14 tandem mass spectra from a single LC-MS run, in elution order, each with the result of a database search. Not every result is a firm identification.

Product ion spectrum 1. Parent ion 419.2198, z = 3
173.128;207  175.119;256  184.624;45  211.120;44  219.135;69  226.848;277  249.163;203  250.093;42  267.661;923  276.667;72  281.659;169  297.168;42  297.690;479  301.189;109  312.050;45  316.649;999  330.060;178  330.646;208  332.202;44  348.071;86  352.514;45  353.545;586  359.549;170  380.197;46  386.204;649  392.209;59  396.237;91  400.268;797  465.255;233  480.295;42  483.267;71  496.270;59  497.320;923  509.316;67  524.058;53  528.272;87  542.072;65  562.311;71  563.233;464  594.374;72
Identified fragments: none made
Best candidate: no reliable match

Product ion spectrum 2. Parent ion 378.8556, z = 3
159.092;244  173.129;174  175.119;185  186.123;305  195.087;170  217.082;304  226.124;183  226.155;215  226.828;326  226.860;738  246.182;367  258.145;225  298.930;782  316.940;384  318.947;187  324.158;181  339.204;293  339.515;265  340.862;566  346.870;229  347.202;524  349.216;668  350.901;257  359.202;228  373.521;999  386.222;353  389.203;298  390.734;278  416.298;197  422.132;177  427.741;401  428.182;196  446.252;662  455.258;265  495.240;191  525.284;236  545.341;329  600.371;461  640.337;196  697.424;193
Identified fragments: 175.119 y1; 217.082 a2; 545.341 y4
Best candidate: EDEDVKEIR isolated at M+2
Conf.: 25%
Next best: none

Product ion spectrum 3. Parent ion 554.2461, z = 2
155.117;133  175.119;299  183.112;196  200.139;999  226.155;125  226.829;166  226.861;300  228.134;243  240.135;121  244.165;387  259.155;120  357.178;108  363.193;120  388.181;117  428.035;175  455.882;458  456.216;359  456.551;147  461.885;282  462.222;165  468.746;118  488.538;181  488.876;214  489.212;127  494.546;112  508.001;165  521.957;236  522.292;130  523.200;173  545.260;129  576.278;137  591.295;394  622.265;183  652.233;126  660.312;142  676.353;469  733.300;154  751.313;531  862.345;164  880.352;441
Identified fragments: 200.139 a2; 226.155 y2-H2O; 228.134 b2; 244.165 y2; 357.178 b3; 733.300 y4-H2O; 751.313 y4; 862.345 y5-H2O; 880.352 y5
Best candidate: NLEVC[Glutathione]PK
Conf.: 90%
Next best: none
Modified residues: glutathionylation on C5 | Chemical formula: C44H74N12O17S2

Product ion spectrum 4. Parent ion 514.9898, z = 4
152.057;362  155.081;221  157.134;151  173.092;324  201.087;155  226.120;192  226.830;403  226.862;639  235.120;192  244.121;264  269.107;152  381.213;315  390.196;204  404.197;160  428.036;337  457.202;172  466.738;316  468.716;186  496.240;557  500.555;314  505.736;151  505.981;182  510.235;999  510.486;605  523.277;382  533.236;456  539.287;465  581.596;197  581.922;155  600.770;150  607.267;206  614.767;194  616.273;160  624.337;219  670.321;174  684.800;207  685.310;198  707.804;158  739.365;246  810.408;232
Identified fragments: 173.092 a2; 201.087 b2; 269.107 internal-MH; 381.213 y3; 404.197 b7-H2O²⁺; 468.716 b8-H2O²⁺; 496.240 y4; 500.555 y12³⁺; 510.235 precursor-H2O⁴⁺; 510.486 precursor-NH3⁴⁺; 533.236 b9-H2O²⁺; 539.287 b5-H2O; 581.596 y14³⁺; 607.267 y10-H2O²⁺; 614.767 b10-H2O²⁺; 616.273 y10²⁺; 624.337 y5; 670.321 b6-H2O; 684.800 y11²⁺; 707.804 b12-H2O²⁺; 739.365 y6; 810.408 y7
Best candidate: EAIKDMHEEYADKDSFK isolated at M+1
Conf.: 99%
Next best: none
Modified residues: none | Chemical formula: C89H134N22O32S

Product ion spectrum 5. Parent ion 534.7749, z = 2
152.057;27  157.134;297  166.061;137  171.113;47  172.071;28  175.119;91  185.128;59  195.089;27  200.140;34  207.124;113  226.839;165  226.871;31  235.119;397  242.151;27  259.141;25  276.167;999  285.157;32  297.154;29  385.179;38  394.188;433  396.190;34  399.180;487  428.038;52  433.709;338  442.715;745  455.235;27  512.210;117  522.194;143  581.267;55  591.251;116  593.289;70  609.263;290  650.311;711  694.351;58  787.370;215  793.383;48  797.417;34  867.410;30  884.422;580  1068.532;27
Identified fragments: 157.134 a2; 175.119 y1; 185.128 b2; 195.089 internal-HG; 207.124 internal-PH-CO; 235.119 internal-PH; 259.141 y2-NH3; 276.167 y2; 385.179 y7-H2O²⁺; 394.188 y7²⁺; 433.709 y8-H2O²⁺; 442.715 y8²⁺; 593.289 y5; 609.263 internal-PHGTTD; 650.311 y6; 787.370 y7; 793.383 b8; 884.422 y8
Best candidate: AIPHGTTDTR
Conf.: 99%
Next best: none
Modified residues: none | Chemical formula: C44H73N15O16

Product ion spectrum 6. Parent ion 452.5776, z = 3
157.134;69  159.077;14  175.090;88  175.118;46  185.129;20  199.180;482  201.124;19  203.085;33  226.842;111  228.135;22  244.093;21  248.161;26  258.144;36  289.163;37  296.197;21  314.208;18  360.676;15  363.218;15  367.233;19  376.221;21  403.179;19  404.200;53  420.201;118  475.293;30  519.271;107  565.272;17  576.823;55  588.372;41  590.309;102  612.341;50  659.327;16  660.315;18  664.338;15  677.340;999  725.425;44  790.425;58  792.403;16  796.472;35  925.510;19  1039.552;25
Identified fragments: 175.090 a2; 203.085 b2; 248.161 y2; 363.218 y6²⁺; 376.221 y3; 475.293 y4; 576.823 y10²⁺; 588.372 y5; 612.341 y11²⁺; 725.425 y6; 796.472 y7; 925.510 y8; 1039.552 y9
Best candidate: MALNEAHLVQTK isolated at M+1
Conf.: 99%
Next best: none
Modified residues: none | Chemical formula: C58H99N17O18S

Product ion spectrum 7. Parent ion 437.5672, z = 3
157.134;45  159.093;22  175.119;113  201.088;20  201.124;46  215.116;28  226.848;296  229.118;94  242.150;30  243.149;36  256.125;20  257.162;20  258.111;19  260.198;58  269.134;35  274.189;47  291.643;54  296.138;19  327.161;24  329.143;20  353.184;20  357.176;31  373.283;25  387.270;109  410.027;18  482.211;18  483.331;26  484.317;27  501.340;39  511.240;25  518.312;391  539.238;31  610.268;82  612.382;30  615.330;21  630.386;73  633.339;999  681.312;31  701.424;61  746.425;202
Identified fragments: 159.093 W immonium; 260.198 y2; 296.138 b3; 373.283 y3; 483.331 y4-H2O; 484.317 y4-NH3; 501.340 y4; 511.240 a5; 539.238 b5; 610.268 b6; 612.382 y5-H2O; 630.386 y5; 681.312 b7; 701.424 y6
Best candidate: GTHGWAAEQLLK
Conf.: 99%
Next best: none
Modified residues: none | Chemical formula: C59H91N17O17

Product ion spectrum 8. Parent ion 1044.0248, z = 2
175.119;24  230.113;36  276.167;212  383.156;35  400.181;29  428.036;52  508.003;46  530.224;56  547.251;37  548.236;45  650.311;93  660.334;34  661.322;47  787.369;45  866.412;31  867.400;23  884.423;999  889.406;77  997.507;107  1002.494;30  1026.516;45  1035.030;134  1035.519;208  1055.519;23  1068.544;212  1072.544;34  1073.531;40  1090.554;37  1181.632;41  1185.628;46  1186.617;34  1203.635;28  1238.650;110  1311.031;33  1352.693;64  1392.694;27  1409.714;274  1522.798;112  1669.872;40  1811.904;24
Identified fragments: 175.119 y1; 230.113 b2; 276.167 y2; 400.181 b4-H2O; 547.251 b5-H2O; 548.236 b5-NH3; 650.311 y6; 660.334 b6-H2O; 661.322 b6-NH3; 787.369 y7; 866.412 y8-H2O; 867.400 y8-NH3; 884.423 y8; 889.406 b9-NH3; 997.507 y9; 1002.494 b10-NH3; 1035.030 precursor-H2O²⁺; 1035.519 precursor-NH3²⁺; 1068.544 y10; 1072.544 b11-H2O; 1073.531 b11-NH3; 1090.554 b11; 1181.632 y11; 1185.628 b12-H2O; 1186.617 b12-NH3; 1203.635 b12; 1238.650 y12; 1352.693 y13; 1392.694 y14-NH3; 1409.714 y14; 1522.798 y15; 1669.872 y16; 1811.904 b18
Best candidate: QTSTFLGNGIAIPHGTTDTR
Conf.: 99%
Next best: none
Modified residues: none | Chemical formula: C89H143N27O31

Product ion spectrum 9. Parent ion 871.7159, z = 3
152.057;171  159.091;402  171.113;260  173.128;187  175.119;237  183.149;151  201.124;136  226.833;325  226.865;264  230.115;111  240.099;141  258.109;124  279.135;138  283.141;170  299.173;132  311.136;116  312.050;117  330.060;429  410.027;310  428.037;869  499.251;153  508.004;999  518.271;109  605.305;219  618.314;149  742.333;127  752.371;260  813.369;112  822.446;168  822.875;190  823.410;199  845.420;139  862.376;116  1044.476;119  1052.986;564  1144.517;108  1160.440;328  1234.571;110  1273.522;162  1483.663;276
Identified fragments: 171.113 b2; 175.119 y1; 499.251 b5; 518.271 y6; 605.305 y7; 742.333 y12²⁺; 752.371 y8; 1160.440 y9; 1273.522 y10; 1483.663 y12
Best candidate: AVEQALEDNC[Carbamidomethyl]PLIC[Glutathione]FSASGGAR
Conf.: 40%
Next best: none

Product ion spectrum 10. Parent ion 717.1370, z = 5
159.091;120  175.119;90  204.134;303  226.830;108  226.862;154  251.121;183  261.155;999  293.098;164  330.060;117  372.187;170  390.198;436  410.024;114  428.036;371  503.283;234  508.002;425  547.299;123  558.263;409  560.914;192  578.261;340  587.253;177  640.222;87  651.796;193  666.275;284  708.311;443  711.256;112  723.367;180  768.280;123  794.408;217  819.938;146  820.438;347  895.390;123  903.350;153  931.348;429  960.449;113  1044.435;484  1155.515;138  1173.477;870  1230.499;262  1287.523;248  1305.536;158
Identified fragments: 159.091 W immonium; 175.119 y1; 558.263 y5; 960.449 b17²⁺; 1287.523 y11-NH3
Best candidate: AHQALYTHHLLESTDSDWGIC[Carbamidomethyl]EVNLMPGNDR isolated at M+2
Conf.: 35%
Next best: none

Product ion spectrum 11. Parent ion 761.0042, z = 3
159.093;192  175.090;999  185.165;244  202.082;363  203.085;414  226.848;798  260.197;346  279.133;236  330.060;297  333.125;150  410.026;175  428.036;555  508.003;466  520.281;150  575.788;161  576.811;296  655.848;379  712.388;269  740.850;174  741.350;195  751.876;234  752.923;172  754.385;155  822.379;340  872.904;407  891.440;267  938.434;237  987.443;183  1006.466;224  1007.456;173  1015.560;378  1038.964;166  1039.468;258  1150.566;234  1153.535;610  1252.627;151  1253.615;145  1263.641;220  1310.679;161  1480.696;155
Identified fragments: 175.090 a2; 202.082 internal-SN; 203.085 b2; 260.197 y2; 333.125 internal-MSN; 520.281 y4; 740.850 y12²⁺; 741.350 y12²⁺ M+1; 754.385 y6; 822.379 y13²⁺; 872.904 y14²⁺; 891.440 y7; 938.434 y15²⁺; 1006.466 y8; 1038.964 y17²⁺; 1039.468 y17²⁺ M+1; 1153.535 y9; 1480.696 y12
Best candidate: AMSNMTYNNVFDHAYEMLK isolated at M+2
Conf.: 98%
Next best: none
Modified residues: none | Chemical formula: C99H147N25O31S3

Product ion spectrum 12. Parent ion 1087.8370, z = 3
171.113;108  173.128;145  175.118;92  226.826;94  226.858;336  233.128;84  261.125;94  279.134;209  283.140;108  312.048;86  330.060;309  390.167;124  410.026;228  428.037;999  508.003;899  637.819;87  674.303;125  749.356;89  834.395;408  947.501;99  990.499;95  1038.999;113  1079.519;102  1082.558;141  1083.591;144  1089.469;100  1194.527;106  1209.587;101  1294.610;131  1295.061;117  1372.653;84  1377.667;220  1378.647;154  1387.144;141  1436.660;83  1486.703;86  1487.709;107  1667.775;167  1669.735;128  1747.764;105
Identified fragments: 175.118 y1; 233.128 a2; 261.125 b2; 390.167 b3; 674.303 b6; 947.501 y9; 1194.527 y21²⁺; 1209.587 y11; 1372.653 y12; 1387.144 y25²⁺; 1436.660 y26²⁺; 1487.709 y13
Best candidate: YPEVNASIDGDDVVYHN[Deamidated]YFDVSMAVSTPR
Conf.: 40%
Next best: YPEVNASIDGDDVVYHNYFDVSMAVSTPR isolated at M+1 - 15%

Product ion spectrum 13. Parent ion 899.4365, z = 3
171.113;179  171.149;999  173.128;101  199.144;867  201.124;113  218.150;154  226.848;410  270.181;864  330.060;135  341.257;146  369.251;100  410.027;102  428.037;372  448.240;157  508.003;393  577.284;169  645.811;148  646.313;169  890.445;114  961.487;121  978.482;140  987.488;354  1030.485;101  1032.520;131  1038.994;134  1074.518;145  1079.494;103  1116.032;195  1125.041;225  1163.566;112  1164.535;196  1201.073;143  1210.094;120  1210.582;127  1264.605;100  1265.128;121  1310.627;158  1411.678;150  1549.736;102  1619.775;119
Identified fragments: none made
Best candidate: none found

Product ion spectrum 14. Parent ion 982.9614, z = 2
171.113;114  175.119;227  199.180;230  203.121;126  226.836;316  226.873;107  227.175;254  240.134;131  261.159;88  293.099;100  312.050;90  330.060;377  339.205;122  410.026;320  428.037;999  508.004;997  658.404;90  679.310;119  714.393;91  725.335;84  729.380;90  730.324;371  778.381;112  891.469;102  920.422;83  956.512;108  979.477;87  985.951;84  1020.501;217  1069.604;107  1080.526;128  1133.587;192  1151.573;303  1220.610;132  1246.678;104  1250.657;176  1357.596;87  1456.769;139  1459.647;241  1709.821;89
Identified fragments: 175.119 y1; 203.121 a2; 679.310 y5; 778.381 y6; 891.469 y7; 956.512 y8-CH4SO; 1020.501 y8; 1133.587 y9; 1246.678 y10
Best candidate: MVDDEELLELVEM[Oxidation]EVR
Conf.: 90%
Next best: none
Modified residues: oxidation on M13 | Chemical formula: C82H137N19O32S2

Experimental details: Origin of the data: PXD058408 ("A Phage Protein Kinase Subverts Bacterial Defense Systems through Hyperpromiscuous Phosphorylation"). Taxonomy: Escherichia coli. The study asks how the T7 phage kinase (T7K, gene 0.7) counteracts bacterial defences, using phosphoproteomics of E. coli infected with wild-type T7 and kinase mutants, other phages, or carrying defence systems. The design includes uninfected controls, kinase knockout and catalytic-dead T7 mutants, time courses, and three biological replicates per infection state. Digestion protease: trypsin. Fragmentation = HCD.